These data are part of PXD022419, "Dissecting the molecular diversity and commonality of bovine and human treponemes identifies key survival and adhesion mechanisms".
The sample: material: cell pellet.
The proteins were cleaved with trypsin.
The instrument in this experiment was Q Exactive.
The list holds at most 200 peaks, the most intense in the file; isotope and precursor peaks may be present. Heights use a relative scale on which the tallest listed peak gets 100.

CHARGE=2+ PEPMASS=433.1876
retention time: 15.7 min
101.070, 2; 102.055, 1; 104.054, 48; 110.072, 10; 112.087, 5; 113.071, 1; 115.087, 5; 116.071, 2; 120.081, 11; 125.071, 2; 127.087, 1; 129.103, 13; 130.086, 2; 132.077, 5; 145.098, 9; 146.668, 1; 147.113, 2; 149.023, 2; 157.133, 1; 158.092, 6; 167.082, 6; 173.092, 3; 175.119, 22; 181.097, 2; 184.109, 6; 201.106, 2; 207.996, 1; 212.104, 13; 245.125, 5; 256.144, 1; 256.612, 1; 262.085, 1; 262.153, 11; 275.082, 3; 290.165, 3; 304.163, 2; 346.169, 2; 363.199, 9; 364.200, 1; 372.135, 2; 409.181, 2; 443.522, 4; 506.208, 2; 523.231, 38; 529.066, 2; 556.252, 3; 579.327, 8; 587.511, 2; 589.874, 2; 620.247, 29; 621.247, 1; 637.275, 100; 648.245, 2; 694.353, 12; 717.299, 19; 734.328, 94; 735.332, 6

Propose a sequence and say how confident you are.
{"MPNC(+57.02)TSR": "99%"}

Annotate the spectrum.
104.054 = imm(M) | 112.087 = imm(R-NH3) | 158.092 = y1-NH3 | 175.119 = y1 | 184.109 = int. PN-CO | 201.106 = a2 | 212.104 = int. PN | 245.125 = y2-NH3 | 262.085 = int. C(+57.02)T | 262.153 = y2 | 275.082 = int. NC(+57.02) | 363.199 = y3 | 364.200 = y3 13C | 372.135 = int. PNC(+57.02) | 506.208 = y4-NH3 | 523.231 = y4 | 620.247 = y5-NH3 | 621.247 = y5-NH3 13C | 637.275 = y5 | 717.299 = y6-NH3 | 734.328 = y6 | 735.332 = y6 13C

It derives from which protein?
Pyruvate:ferredoxin (Flavodoxin) oxidoreductase (nifJ, A0AAE6IUL6, Treponema phagedenis), residues 665 to 671.

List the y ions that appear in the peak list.
y1, y2, y3, y4, y5 and y6.

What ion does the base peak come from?
The peak at m/z 637.275 belongs to y5, i.e. the last 5 residues (NCTSR), charge 1+.

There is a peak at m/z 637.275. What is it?
mz=637.275; ion=y5; description=the last 5 residues (NCTSR), charge 1+